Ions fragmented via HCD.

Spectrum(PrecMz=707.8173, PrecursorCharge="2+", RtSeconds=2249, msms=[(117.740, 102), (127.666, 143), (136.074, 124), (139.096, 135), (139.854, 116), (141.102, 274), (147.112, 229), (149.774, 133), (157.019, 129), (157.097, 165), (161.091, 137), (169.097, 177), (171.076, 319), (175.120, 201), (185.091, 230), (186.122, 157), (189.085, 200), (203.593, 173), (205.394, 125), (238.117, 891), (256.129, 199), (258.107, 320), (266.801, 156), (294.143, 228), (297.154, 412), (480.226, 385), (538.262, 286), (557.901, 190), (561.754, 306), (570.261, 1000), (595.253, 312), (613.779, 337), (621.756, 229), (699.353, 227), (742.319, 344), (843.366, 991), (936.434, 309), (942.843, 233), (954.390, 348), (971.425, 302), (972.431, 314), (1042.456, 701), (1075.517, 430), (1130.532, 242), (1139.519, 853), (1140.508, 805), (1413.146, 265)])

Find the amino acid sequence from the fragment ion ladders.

Taking the precursor at m/z 707.8173 with its charge of 2+, we get a neutral mass of 1413.620 Da.

y-ion ladder, read starting at the C-terminus, from H2O plus a proton (19.018):
y1 147.112: +128.094 = K
y2 294.143: +147.031 = M(+15.99)
y3 480.226: +186.083 = W
y4 595.253: +115.027 = D
y5 742.319: +147.066 = F
y6 843.366: +101.047 = T
y7 971.425: +128.059 = Q
y8 1042.456: +71.031 = A
y9 1139.519: +97.063 = P
Between the last y ion and the whole peptide (MH+): 275.11 = possibly F + Q, or M(+15.99) + Q (order not shown)

Result: [275.11 Da]PAQTFDWM(+15.99)K, incomplete where a mass is shown.

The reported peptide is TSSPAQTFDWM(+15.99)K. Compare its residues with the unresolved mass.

Gap 275.11 -> TSS (275.112)
Its calculated mass is 1413.623 Da, and the precursor gives 1413.620.

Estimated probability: 0.99
Fragment assignments:
141.102  internal PA-CO
147.112  y1+
157.097  internal SP-CO
161.091  a2+
169.097  internal PA
171.076  b2-H2O+
185.091  internal SP
189.085  b2+
238.117  internal SPA-H2O
256.129  internal SPA
258.107  b3-H2O+
294.143  y2+
297.154  internal PAQ
480.226  y3+
538.262  y9-CH4SO++
561.754  y9-NH3++
570.261  y9++
595.253  y4+
613.779  y10++
742.319  y5+
843.366  y6+
954.390  y7-NH3+
971.425  y7+
972.431  y7+ isotope
1042.456  y8+
1075.517  y9-CH4SO+
1139.519  y9+